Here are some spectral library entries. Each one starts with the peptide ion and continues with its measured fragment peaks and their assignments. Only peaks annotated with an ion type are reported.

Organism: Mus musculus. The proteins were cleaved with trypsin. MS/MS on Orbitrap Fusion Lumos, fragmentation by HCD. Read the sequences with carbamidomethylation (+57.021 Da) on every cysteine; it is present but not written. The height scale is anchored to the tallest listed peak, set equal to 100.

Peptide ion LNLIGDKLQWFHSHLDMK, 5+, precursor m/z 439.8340
159.091:20.62 imm(W) / 200.139:69.95 a2 /
228.134:48.88 b2 / 278.153:100.00 y2 /
341.215:14.49 b3 / 393.179:21.28 y3 /
414.235:22.14 internal IGDK / 453.209:26.25 internal SHLD /
506.264:17.78 y4 / 581.288:45.77 y14+++ /
600.781:13.00 y9++ / 721.353:23.91 y11++ /
730.354:34.78 y6 / 867.417:22.18 y7 /
1014.474:19.12 y8
Match confidence: almost certain, 99%

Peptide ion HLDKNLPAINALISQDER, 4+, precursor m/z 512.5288
169.097:7.08 internal PA / 175.119:9.27 y1 /
201.123:3.54 internal IS / 223.155:4.19 a2 /
251.150:6.06 b2 / 282.181:5.62 internal LPA /
304.161:34.01 y2 / 317.643:3.58 y5++ /
396.224:4.50 internal NLPA / 419.188:13.18 y3 /
445.248:10.31 b8++ / 467.262:4.20 internal PAINA /
501.790:11.25 b9++ / 530.221:5.45 y4-NH3 /
547.247:14.34 y4 / 550.300:9.90 b10-NH3++ /
558.811:19.08 b10++ / 585.325:3.55 b11-H2O++ /
585.819:12.37 b11-NH3++ / 594.330:45.04 b11++ /
634.279:100.00 y5 / 650.872:7.91 b12++ /
721.398:7.34 b6 / 729.353:4.90 y6-H2O /
747.363:53.27 y6
Match confidence: almost certain, 99%